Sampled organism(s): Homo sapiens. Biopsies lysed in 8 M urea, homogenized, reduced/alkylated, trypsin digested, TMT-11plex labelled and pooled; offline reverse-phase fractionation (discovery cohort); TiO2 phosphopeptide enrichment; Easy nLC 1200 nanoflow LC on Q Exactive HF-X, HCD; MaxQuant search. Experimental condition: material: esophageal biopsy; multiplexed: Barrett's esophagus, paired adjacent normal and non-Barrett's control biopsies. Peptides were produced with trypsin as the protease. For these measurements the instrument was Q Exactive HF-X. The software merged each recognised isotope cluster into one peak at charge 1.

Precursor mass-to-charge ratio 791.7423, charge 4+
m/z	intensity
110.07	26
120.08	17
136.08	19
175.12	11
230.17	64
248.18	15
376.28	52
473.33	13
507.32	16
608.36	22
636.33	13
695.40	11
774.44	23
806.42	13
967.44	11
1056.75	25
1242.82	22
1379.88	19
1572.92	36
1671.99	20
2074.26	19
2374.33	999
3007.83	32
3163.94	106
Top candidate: (+229.16)-LIK(+229.16)EGETITEVIHGEPIIK(+229.16)K(+229.16)
Conf.: probable, 90%
Chemical formula: C134[13C]16H255N29[15N]4O39
Mass error: -0.1 ppm
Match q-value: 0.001
Order not fixed by the main ion series: L1-E10, G14-E15, P16-K19
Annotated peaks: y(1) (376.28) | y(5) (1056.75) | y(7) (1242.82) | y(8) (1379.88) | b(10) (1572.92) | b(11) (1671.99) | p (3163.94) | Imm-H (110.07) | intact tag (230.17)